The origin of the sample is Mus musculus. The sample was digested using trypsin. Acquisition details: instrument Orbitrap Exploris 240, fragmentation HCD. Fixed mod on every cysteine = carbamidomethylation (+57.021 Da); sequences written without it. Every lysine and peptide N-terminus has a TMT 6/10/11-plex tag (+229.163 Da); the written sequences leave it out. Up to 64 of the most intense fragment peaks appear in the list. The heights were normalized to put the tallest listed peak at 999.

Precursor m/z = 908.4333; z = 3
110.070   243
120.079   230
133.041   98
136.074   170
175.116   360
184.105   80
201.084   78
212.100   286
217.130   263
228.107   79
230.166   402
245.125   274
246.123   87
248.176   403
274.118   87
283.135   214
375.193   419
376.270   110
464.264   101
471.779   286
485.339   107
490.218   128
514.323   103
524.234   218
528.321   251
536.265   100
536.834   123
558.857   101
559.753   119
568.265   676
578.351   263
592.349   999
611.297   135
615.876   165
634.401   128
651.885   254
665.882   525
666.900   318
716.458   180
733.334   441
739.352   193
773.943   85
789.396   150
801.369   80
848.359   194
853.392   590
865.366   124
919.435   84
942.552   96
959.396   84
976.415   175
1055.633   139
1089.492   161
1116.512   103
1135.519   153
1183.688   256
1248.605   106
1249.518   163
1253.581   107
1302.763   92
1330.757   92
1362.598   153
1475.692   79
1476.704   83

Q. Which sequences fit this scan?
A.
  AYM(ox)QNPNAIILCIQDGSVDAER (confidence 99%)

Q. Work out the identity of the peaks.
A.
* 175.12 = y1
* 375.19 = y3
* 490.22 = y4
* 733.33 = y7
* 848.36 = y8
* 976.42 = y9
* 1089.49 = y10
* 1249.52 = y11
* 1362.60 = y12
* 1475.69 = y13
* 464.26 = b2
* 611.30 = b3
* 739.35 = b4
* 853.39 = b5
* 1135.52 = b8
* 1248.61 = b9
* 959.40 = y9-NH3
* 789.40 = b5-CH4SO
* 283.14 = internal PNA
* 133.04 = imm C(cam)
* 136.07 = imm Y
* 230.17 = cleaved tag
* 1476.70 = y13+i

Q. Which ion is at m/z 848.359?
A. m/z 848.359 represents y8, namely the last 8 residues (DGSVDAER), charge 1+.